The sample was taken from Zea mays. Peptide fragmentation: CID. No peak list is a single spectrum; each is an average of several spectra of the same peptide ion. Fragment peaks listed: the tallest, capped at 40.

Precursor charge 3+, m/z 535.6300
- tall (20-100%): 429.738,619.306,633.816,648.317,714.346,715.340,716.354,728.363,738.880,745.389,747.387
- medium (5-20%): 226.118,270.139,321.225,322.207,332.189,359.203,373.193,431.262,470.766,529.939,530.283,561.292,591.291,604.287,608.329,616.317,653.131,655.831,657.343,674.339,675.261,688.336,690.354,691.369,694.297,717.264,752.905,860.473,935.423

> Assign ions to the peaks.
321.225 [b3-H2O] | 322.207 [b3-NH3] | 332.189 [y3] | 373.193 [b7^2] | 429.738 [b8^2] | 470.766 [b9-NH3^2] | 529.939 [parent-NH3^3] | 530.283 [parent-NH3^3 isotope] | 561.292 [y5] | 591.291 [b6-NH3] | 608.329 [b6] | 619.306 [internal-PGDHLV] | 633.816 [y12^2] | 648.317 [y6] | 690.354 [y13^2] | 728.363 [b7-NH3] | 738.880 [y14^2] | 745.389 [b7] | 747.387 [y7] | 860.473 [y8]

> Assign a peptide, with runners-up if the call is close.
KPLPGDHLVSTQQGK
Estimated confidence: very strong, 99%

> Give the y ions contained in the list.
y3, y5, y6, y7, y8, y12, y13 and y14.

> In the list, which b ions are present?
b6, b7 and b8.

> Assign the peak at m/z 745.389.
m/z 745.389 represents b7, namely the first 7 residues (KPLPGDH), charge 1+.